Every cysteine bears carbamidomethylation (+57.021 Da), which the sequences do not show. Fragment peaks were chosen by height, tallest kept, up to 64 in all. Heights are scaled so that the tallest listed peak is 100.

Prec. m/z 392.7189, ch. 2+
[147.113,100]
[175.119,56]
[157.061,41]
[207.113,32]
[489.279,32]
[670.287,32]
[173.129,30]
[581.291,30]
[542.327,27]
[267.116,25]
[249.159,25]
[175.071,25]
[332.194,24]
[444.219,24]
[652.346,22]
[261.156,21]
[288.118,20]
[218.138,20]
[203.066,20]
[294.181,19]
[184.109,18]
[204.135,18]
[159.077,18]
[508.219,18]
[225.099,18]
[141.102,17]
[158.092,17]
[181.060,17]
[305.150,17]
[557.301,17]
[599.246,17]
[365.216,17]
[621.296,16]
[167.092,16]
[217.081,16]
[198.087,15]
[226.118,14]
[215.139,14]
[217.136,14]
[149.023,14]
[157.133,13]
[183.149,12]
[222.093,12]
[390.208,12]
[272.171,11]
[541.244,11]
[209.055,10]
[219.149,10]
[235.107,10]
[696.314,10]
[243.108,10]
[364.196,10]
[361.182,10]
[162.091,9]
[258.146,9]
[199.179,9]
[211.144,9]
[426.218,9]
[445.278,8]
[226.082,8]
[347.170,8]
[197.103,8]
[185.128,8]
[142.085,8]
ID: QNPLANK
Conf.: secure
PTMs: none; Calculated monoisotopic mass: 783.4239 Da; Protein match: Dehydrogenase/reductase SDR family member 4 (Dhrs4, Q8VID1); Stretches of unproven order: Q1-N2
Fragment ions: 147.113 = y1, 225.099 = b2-18, 226.082 = b2-17, 243.108 = b2, 261.156 = y2, 332.194 = y3, 445.278 = y4, 542.327 = y5, 621.296 = b6-17

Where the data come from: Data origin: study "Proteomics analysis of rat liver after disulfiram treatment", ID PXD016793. Source species: Rattus norvegicus. The sample: strain: Sprague-Dawley; material: liver; treatment: disulfiram; dose: 100 mg/kg body weight; medium: standard diet; time: 12 weeks. Digest: trypsin. Recorded with HCD fragmentation (instrument: Q Exactive).